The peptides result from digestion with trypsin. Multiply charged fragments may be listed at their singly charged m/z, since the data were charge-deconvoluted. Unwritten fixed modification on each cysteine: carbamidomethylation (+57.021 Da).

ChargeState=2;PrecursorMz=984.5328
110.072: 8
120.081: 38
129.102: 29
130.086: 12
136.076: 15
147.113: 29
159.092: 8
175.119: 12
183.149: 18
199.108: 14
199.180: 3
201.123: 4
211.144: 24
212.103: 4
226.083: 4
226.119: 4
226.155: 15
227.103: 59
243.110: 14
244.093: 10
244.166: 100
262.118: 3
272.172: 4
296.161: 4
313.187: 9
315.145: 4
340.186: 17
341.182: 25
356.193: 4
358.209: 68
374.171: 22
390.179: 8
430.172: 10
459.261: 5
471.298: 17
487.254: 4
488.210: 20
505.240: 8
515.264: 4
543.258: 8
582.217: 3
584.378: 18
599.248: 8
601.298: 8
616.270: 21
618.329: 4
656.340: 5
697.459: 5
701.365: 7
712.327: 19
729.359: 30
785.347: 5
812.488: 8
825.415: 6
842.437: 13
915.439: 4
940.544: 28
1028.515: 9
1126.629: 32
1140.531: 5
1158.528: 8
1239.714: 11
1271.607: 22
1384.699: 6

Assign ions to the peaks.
[(147.113, "y1"), (244.166, "y2"), (358.209, "y3"), (471.298, "y4"), (584.378, "y5"), (697.459, "y6"), (812.488, "y7"), (940.544, "y8"), (1126.629, "y9"), (1239.714, "y10"), (211.144, "b2"), (340.186, "b3"), (487.254, "b4"), (601.298, "b5"), (729.359, "b6"), (842.437, "b7"), (1028.515, "b8"), (1271.607, "b10"), (1384.699, "b11"), (129.102, "y1-18"), (130.086, "y1-17"), (226.155, "y2-18"), (341.182, "y3-17"), (712.327, "b6-17"), (825.415, "b7-17"), (183.149, "a2"), (459.261, "a4"), (701.365, "a6"), (199.108, "internal PE-28"), (212.103, "internal NP"), (227.103, "internal PE"), (243.110, "internal NQ"), (244.093, "internal QD"), (262.118, "internal FN"), (315.145, "internal WQ"), (356.193, "internal NQL"), (374.171, "internal PEF"), (390.179, "internal FNQ"), (430.172, "internal WQD"), (543.258, "internal LWQD"), (616.270, "internal PEFNQ"), (120.081, "imm. F"), (159.092, "imm. W")]

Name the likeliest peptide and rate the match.
IPEFNQLWQDILINPK (0.98)

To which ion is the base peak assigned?
Peak m/z 244.166 -> y2: the last 2 residues (PK), charge 1+.

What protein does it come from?
SOSS complex subunit A homolog (LOC118274269, A0A9R0DC80, Spodoptera frugiperda), residues 235 to 250 (other genes whose proteins hold it: 2).

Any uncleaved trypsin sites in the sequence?
Zero missed sites.